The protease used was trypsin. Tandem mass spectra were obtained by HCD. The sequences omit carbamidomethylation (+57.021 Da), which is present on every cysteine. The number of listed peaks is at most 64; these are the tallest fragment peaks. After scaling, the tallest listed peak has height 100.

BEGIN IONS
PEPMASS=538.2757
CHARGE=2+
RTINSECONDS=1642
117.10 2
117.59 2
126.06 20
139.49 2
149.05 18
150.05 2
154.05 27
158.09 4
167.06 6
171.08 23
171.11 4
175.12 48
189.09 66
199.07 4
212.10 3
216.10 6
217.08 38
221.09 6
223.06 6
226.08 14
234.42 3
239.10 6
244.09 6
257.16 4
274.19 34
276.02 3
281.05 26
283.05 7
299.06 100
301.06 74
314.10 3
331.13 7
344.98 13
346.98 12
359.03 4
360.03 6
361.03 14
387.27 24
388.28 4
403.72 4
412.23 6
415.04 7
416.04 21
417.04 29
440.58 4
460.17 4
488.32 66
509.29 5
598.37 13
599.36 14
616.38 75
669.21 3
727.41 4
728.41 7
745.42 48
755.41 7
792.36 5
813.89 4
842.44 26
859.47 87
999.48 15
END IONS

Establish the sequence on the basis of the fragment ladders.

A neutral mass of 1074.537 Da follows from the precursor at m/z 538.2757 with charge 2+.

Here is the y series, read from the C-terminus and starting from water plus a proton (19.018):
y1 175.12: +156.10 = R
y2 274.19: +99.07 = V
y3 387.27: +113.08 = L/I
y4 488.32: +101.05 = T
y5 616.38: +128.06 = Q
y6 745.42: +129.04 = E
y7 859.47: +114.05 = N
Step from the final y ion to the whole peptide (MH+): 216.07 = possibly D + T, or E + S

b series from the N-terminal end, starting value H+ (1.007):
b2 217.08: +216.07 = possibly D + T, or E + S
b3 331.13: +114.05 = N
b4 460.17: +129.04 = E

From these steps alone: <gap 216.07>NEQTLVR. Any L could be I.

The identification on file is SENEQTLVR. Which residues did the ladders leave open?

SE accounts for the 216.07 gap (calc. 216.075).
Peptide mass: 1074.531 Da (calculated).

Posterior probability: 99%
Ions assigned: y1-17 (158.09), y1 (175.12), a2 (189.09), b2-18 (199.07), int EN-28 (216.10), b2 (217.08), int EN-18 (226.08), int EN (244.09), y2-17 (257.16), y2 (274.19), b3-17 (314.10), b3 (331.13), y3 (387.27), b4 (460.17), y4 (488.32), y5-18 (598.37), y5-17 (599.36), y5 (616.38), y6-18 (727.41), y6 (745.42), y7-17 (842.44), y7 (859.47)